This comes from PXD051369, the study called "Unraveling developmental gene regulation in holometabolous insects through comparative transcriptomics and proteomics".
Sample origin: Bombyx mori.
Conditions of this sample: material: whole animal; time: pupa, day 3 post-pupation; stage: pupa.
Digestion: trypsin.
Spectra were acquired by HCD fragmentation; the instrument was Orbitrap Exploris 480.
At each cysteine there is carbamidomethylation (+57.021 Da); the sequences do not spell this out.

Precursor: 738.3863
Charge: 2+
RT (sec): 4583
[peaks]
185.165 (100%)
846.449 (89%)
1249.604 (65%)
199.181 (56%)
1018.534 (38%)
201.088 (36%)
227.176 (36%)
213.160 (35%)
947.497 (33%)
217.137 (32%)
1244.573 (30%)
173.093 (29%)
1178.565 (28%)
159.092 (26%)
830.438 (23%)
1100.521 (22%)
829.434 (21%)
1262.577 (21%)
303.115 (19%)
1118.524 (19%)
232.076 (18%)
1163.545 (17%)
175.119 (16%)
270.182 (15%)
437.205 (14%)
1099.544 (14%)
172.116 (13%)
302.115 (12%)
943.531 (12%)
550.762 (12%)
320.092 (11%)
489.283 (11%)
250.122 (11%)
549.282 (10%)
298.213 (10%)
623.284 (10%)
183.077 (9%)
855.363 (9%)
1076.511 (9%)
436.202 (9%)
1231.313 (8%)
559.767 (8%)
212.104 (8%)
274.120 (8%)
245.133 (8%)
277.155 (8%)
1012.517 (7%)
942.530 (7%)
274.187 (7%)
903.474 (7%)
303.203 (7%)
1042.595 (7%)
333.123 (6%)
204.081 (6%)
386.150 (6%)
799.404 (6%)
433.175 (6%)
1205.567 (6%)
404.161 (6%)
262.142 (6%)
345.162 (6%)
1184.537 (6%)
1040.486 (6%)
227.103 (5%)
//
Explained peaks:
- 159.09: imm(W)
- 175.12: y1
- 199.18: a2
- 227.18: b2
- 298.21: b3
- 303.12: int(ACA)
- 333.12: int(CAT)
- 345.16: int(IAC)
- 404.16: int(ACAT)
- 549.28: y4
- 846.45: y7
- 947.50: y8
- 1018.53: y9
- 1178.57: y10
- 1249.60: y11
First choice: IIACATPTVTWSR
Certainty: firm
Formula: C65H106N18O19S
Theoretical neutral mass: 1474.7602 Da
Bonds covered: 7 of 12
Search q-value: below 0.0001
Order not fixed by the main ion series: P7-V9, T10-S12